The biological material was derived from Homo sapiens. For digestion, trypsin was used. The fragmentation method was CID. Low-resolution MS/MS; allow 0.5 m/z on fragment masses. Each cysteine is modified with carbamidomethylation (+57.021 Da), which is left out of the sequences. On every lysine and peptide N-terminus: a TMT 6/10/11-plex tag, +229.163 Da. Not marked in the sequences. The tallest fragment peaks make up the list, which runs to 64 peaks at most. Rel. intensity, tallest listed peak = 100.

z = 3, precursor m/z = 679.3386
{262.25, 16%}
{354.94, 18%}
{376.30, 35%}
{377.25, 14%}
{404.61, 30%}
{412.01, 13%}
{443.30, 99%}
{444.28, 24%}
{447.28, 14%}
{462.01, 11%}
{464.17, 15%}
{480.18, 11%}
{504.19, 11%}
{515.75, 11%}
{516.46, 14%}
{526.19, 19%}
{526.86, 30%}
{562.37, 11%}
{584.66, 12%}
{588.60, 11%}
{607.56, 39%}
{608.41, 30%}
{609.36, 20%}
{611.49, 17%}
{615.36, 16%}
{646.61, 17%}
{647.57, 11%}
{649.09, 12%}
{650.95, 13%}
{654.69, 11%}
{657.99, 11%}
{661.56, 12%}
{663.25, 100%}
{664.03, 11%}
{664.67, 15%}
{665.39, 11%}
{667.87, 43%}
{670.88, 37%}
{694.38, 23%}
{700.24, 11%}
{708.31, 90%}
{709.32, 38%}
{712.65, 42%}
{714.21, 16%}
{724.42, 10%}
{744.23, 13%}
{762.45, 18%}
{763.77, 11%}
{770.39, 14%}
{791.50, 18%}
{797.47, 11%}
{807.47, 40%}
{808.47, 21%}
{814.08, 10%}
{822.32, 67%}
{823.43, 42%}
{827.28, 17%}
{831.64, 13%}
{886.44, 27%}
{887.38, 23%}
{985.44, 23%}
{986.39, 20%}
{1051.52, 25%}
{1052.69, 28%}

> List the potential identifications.
* NVPPGLDEYNPFSDSR, 99%

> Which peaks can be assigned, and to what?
{"262.25": "y2", "464.17": "y4", "708.31": "y6", "822.32": "y7", "985.44": "y8", "615.36": "y10++", "700.24": "y12++", "797.47": "y14++", "443.30": "b2", "694.38": "b5", "807.47": "b6", "1051.52": "b8", "526.19": "b8++", "607.56": "b9++", "444.28": "b2 M+1", "709.32": "y6 M+1", "808.47": "b6 M+1", "823.43": "y7 M+1"}

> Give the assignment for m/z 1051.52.
Identity of m/z 1051.52: b8 - the first 8 residues (NVPPGLDE), charge 1+.

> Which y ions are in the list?
y2, y4, y6, y7, y8, y10, y12 and y14.